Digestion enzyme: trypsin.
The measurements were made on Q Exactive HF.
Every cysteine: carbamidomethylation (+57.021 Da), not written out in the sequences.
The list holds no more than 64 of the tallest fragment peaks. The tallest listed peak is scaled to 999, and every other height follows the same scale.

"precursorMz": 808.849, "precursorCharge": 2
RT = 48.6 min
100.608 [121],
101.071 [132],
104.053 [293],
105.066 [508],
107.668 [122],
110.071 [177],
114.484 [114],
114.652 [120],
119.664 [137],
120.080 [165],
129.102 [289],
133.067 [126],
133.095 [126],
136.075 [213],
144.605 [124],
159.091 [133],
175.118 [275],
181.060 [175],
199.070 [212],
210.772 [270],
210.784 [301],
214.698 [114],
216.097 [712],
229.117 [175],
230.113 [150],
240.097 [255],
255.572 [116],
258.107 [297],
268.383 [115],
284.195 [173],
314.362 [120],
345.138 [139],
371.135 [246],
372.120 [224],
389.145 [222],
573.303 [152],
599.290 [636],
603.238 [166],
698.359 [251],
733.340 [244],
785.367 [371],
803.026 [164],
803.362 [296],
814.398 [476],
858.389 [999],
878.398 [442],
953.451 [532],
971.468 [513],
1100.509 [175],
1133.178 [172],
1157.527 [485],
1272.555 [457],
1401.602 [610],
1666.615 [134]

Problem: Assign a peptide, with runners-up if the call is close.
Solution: SQEDGEICVGGYFR (prob. 90%)

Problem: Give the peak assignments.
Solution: 101.071 = immonium Q | 120.080 = immonium F | 136.075 = immonium Y | 175.118 = y1 | 199.070 = b2-NH3 | 216.097 = b2 | 230.113 = internal-QE-CO | 240.097 = internal-QE-H2O | 258.107 = internal-QE | 345.138 = b3 | 599.290 = y5 | 698.359 = y6 | 858.389 = y7 | 971.468 = y8 | 1100.509 = y9 | 1157.527 = y10 | 1272.555 = y11 | 1401.602 = y12

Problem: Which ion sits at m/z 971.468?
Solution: At m/z 971.468 the ion is y8, which denotes the last 8 residues (ICVGGYFR), charge 1+.

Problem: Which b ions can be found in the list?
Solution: b2 and b3.

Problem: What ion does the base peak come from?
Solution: The ion y7 accounts for m/z 858.389: the last 7 residues (CVGGYFR), charge 1+.